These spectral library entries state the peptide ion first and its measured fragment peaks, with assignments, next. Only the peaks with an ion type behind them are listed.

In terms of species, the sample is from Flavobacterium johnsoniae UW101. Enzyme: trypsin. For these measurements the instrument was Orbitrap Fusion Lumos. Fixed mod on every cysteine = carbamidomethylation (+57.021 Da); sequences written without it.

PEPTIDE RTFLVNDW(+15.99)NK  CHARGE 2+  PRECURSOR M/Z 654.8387
129.102: 27 <y1-H2O>, 130.086: 7 <y1-NH3>, 147.112: 12 <y1>
244.129: 11 <y2-NH3>, 261.155: 20 <y2>, 405.224: 5 <b3>
432.151: 3 <int. NDW(+15.99)>, 444.220: 19 <y7-NH3(2+)>, 463.230: 9 <y3>
490.312: 4 <a4>, 518.308: 17 <b4>, 578.256: 3 <y4>
589.382: 11 <a5>, 600.353: 3 <b5-NH3>, 617.377: 21 <b5>
645.833: 9 <p-H2O(2+)>, 646.329: 11 <p-NH3(2+)>, 714.390: 3 <b6-NH3>
731.419: 17 <b6>, 791.369: 4 <y6>, 829.420: 12 <b7-NH3>
846.446: 100 <b7>, 1030.510: 4 <b8-H2O>, 1031.502: 5 <b8-NH3>
1048.522: 22 <b8>, 1134.566: 7 <y9-H2O>, 1145.528: 3 <b9-NH3>
1162.564: 12 <b9>
Confidence in the match: 0.90